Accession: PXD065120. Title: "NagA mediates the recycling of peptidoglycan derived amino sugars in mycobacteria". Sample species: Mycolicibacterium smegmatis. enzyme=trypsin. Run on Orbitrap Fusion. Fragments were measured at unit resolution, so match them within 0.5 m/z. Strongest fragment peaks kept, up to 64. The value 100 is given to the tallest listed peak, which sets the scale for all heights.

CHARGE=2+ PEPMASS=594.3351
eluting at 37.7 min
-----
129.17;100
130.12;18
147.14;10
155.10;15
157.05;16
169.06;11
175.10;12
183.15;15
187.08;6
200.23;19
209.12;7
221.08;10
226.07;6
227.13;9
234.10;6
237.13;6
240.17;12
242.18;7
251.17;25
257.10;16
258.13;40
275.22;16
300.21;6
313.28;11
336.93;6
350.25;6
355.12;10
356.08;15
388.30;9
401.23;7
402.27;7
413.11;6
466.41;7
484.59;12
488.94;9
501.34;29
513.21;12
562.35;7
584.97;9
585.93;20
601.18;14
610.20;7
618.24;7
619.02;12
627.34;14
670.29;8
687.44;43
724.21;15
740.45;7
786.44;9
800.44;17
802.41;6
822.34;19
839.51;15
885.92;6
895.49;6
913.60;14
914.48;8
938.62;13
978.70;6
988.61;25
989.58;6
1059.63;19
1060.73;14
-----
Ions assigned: 147.14 is y1 +K | 275.22 is y2 +Q | 388.30 is y3 +L | 687.44 is y6 +ADL | 786.44 is y7 +V | 988.61 is y9 +SD | 1059.63 is y10 +A | 200.23 is b2 +KA | 402.27 is b4 +SD | 251.17 is b5++ +V | 800.44 is b8 +ADL | 913.60 is b9 +L | 129.17 is y1-H2O | 258.13 is y2-NH3 | 183.15 is b2-NH3 | 895.49 is b9-H2O | 501.34 is b5 or y4 | 914.48 is b9 M+1 | 989.58 is y9 M+1 | 1060.73 is y10 M+1
Proposed sequence: KASDVADLLQK
Probability correct: 0.99
Precursor mass error: -0.1 ppm; Intensity explained: 49%; Bonds covered: 7 of 10; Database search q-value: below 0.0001; Taxon: Mycolicibacterium smegmatis; Neutral mass: 1186.656 Da; Order not fixed by the main ion series: S3-D4, A6-L8